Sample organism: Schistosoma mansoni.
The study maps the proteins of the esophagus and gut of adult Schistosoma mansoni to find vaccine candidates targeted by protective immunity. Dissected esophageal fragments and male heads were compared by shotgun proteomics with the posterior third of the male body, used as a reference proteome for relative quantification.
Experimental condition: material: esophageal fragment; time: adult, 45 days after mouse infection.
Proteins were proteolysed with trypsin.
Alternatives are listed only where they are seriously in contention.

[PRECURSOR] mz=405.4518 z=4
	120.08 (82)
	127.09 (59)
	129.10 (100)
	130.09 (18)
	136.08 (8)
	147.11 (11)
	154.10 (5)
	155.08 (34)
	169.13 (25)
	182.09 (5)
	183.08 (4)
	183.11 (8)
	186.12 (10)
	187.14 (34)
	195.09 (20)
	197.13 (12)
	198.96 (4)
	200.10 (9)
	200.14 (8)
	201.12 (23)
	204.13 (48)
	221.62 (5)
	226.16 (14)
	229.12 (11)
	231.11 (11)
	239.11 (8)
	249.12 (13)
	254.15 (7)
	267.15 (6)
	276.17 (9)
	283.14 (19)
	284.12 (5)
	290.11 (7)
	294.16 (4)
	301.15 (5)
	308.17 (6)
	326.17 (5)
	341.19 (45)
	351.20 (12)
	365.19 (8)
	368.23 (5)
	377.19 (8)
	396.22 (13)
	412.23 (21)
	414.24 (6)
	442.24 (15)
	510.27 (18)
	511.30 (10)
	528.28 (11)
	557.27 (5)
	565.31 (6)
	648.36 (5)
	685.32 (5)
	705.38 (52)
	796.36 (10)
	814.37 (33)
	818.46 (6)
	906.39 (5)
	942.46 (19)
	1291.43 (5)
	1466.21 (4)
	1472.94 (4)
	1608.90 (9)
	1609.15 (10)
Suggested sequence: GPVEFFKEQDTHGK
Probability: 99%
Precursor mass error: -0.4 ppm; Intensity explained: 63%; Bonds covered: 10 of 13; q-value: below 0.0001; Protein: LTD domain-containing protein (A0A5K4FFR4); Location: 461-474; Order taken from the database: G1-P2, E4-F6
Peak labels: 120.08 Imm-F | 127.09 a2 | 129.10 y1-H2O | 130.09 y1-NH3 | 147.11 y1 | 155.08 b2 | 169.13 PV-CO internal | 186.12 y2-H2O | 195.09 HG internal | 197.13 PV internal | 201.12 VE-CO internal | 204.13 y2 | 221.62 y4++ | 226.16 a3 | 229.12 VE internal | 239.11 TH internal | 254.15 b3 | 276.17 FK internal | 326.17 PVE internal | 341.19 y3 | 442.24 y4 | 557.27 y5 | 685.32 y6 | 796.36 y7-H2O | 814.37 y7 | 942.46 y8
Likely also present: QATINIGTIGHVAHGK, charge 4, m/z 404.98; its peaks: 200.10 b2 | 301.15 b3 | 412.23 y4 | 414.24 b4 | 511.30 y5 | 528.28 b5 | 648.36 y6 | 705.38 y7 | 818.46 y8